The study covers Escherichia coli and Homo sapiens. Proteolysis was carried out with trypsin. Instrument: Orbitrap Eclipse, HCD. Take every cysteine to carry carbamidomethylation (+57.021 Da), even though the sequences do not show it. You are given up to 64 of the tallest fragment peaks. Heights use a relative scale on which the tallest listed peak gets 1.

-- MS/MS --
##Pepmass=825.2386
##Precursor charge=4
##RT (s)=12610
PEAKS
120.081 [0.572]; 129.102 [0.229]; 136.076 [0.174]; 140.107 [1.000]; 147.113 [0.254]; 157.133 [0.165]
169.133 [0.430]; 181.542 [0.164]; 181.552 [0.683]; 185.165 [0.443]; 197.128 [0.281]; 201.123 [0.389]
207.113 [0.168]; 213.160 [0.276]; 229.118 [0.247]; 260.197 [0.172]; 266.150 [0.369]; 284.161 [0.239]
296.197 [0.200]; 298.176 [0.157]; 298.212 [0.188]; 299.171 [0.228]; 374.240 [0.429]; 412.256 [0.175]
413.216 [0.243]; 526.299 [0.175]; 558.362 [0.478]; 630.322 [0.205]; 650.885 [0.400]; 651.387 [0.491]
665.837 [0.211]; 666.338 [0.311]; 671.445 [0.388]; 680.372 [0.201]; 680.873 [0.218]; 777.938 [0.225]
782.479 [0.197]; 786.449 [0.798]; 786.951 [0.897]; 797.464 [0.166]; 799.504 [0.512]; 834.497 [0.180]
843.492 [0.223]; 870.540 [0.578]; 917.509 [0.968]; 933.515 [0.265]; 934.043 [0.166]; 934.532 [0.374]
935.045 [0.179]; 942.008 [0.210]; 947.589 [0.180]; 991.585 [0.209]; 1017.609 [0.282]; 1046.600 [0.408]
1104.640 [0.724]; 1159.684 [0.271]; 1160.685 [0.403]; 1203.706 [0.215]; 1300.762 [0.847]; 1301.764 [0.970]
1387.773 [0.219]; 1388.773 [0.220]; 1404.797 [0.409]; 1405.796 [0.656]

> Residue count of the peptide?
28 residues long.

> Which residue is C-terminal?
Lysine, symbol K.

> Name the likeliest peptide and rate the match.
LVNLQHLDLLNNK[+56.0262]LVTLPVSFAQLK[+56.0262]NLK (prob. 0.90)

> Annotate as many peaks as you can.
m/z 147.113: y1+
m/z 260.197: y2+
m/z 374.240: y3+
m/z 558.362: y4+
m/z 671.445: y5+
m/z 799.504: y6+
m/z 870.540: y7+
m/z 1017.609: y8+
m/z 1104.640: y9+
m/z 1203.706: y10+
m/z 1300.762: y11+
m/z 650.885: y11++
m/z 213.160: b2+
m/z 933.515: b8+
m/z 1046.600: b9+
m/z 1159.684: b10+
m/z 1387.773: b12+
m/z 786.449: b13++
m/z 129.102: y1-H2O+
m/z 782.479: y6-NH3+
m/z 777.938: b13-NH3++
m/z 934.043: b16-H2O++
m/z 934.532: b16-NH3++
m/z 185.165: a2+
m/z 169.133: internal PV-CO
m/z 197.128: internal PV
m/z 201.123: internal VT
m/z 229.118: internal LD
m/z 266.150: internal PVS-H2O
m/z 284.161: internal PVS
m/z 298.212: internal K[+56.0262]L
m/z 299.171: internal NK[+56.0262]
m/z 412.256: internal NK[+56.0262]L
m/z 413.216: internal NNK[+56.0262]
m/z 526.299: internal LNNK[+56.0262]
m/z 630.322: internal PVSFAQ
m/z 120.081: imm. F
m/z 651.387: y11++ isotope
m/z 786.951: b13++ isotope
m/z 1301.764: y11+ isotope
m/z 1388.773: b12+ isotope

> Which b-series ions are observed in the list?
b2, b8, b9, b10, b12 and b13.